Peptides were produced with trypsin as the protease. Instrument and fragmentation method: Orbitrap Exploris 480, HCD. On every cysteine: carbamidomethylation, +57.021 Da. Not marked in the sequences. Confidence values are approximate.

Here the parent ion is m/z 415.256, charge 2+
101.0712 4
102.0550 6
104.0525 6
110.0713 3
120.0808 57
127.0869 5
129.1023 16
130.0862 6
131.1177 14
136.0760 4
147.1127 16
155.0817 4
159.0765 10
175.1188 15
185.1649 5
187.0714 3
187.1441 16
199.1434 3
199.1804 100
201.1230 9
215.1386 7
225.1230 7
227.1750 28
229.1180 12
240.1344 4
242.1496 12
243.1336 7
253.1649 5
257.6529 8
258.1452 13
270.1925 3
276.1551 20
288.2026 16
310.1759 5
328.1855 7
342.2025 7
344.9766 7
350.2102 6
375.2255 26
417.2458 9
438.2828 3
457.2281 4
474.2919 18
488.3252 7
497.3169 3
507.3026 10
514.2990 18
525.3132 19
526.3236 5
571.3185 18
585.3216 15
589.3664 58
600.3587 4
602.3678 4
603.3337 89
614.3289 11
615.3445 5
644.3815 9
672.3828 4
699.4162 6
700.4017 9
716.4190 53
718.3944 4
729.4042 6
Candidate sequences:
- LLEVVEK (prob. 0.99)
Chemical formula: C38H68N8O12; Calculated mass: 828.4957 Da; Share of listed intensity explained: 53%; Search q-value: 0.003; Order not fixed by the main ion series: none
Peak annotations:
101.0712 4 n/a
102.0550 6 E immonium
104.0525 6 n/a
110.0713 3 n/a
120.0808 57 n/a
127.0869 5 n/a
129.1023 16 y1-H2O
130.0862 6 y1-NH3
131.1177 14 n/a
136.0760 4 n/a
147.1127 16 y1
155.0817 4 n/a
159.0765 10 n/a
175.1188 15 n/a
185.1649 5 n/a
187.0714 3 n/a
187.1441 16 n/a
199.1434 3 internal-VV
199.1804 100 a2
201.1230 9 internal-EV-CO
215.1386 7 internal-LE-CO
225.1230 7 internal-LE-H2O
227.1750 28 b2
229.1180 12 internal-EV
240.1344 4 n/a
242.1496 12 n/a
243.1336 7 internal-LE
253.1649 5 n/a
257.6529 8 n/a
258.1452 13 y2-H2O
270.1925 3 n/a
276.1551 20 y2
288.2026 16 n/a
310.1759 5 internal-EVV-H2O
328.1855 7 internal-EVV
342.2025 7 internal-LEV
344.9766 7 n/a
350.2102 6 n/a
375.2255 26 y3
417.2458 9 n/a
438.2828 3 n/a
457.2281 4 internal-EVVE
474.2919 18 y4
488.3252 7 n/a
497.3169 3 n/a
507.3026 10 n/a
514.2990 18 n/a
525.3132 19 n/a
526.3236 5 n/a
571.3185 18 n/a
585.3216 15 y5-H2O
589.3664 58 n/a
600.3587 4 n/a
602.3678 4 n/a
603.3337 89 y5
614.3289 11 n/a
615.3445 5 n/a
644.3815 9 n/a
672.3828 4 n/a
699.4162 6 n/a
700.4017 9 n/a
716.4190 53 y6
718.3944 4 n/a
729.4042 6 n/a
Apparently also in the isolation window: LRPASFGPEIR, 3+, precursor 414.90. Ions: y1 175.12, b2 270.19, y2 288.20, y3 417.25, b4 438.28, y4 514.30, b5 525.31, y5 571.32, b6 672.38, b7 729.40